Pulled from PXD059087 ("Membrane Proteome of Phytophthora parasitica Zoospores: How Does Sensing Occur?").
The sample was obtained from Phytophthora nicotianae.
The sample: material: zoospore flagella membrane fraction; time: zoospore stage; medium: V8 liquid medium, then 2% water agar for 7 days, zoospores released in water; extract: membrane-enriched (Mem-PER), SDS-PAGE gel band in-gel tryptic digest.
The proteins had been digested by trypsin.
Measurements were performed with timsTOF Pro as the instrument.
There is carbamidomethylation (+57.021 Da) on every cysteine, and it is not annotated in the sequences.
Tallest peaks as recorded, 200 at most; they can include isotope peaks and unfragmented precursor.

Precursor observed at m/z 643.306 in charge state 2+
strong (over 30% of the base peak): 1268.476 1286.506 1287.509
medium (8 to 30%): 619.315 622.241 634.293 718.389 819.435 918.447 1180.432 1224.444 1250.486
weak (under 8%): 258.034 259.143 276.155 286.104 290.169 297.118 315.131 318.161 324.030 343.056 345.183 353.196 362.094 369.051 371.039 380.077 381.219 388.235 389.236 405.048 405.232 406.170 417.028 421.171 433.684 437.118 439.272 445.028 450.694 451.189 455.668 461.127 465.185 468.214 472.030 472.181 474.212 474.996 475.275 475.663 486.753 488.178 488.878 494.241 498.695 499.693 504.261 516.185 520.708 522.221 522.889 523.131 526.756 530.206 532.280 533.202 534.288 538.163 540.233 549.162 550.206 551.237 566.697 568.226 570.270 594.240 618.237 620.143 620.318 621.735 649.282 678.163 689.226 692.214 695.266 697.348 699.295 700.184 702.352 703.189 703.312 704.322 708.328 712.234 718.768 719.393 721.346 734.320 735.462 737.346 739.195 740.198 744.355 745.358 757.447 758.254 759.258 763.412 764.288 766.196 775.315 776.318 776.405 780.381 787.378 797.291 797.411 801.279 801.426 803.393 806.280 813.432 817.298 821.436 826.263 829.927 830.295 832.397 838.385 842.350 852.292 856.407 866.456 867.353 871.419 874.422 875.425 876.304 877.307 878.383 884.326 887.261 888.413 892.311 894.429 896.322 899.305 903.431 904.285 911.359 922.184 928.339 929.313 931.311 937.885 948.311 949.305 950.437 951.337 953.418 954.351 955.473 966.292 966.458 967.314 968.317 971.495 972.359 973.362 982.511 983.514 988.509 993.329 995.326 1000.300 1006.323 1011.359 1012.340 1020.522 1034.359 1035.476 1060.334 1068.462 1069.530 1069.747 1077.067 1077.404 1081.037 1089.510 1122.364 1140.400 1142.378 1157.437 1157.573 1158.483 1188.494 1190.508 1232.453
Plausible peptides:
1. ESSYTVSGSVNR (0.99)
Mods: none; Elemental formula: C52H84N16O22; Matched intensity: 16%; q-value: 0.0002; Observed mass: 1284.597 Da; Residues whose order the peaks leave open: E1-S2, G8-S9, V10-R12
What each peak is: 286.104 b3-H2O, 388.235 y3, 526.756 y10-NH3²⁺, 532.280 y5, 540.233 a5, 550.206 b5-H2O, 568.226 b5, 570.270 y11-NH3²⁺, 619.315 y6, 620.318 y6 13C, 634.293 precursor-H2O²⁺, 649.282 b6-H2O, 718.389 y7, 719.393 y7 13C, 801.426 y8-H2O, 819.435 y8, 982.511 y9, 983.514 y9 13C, 1069.530 y10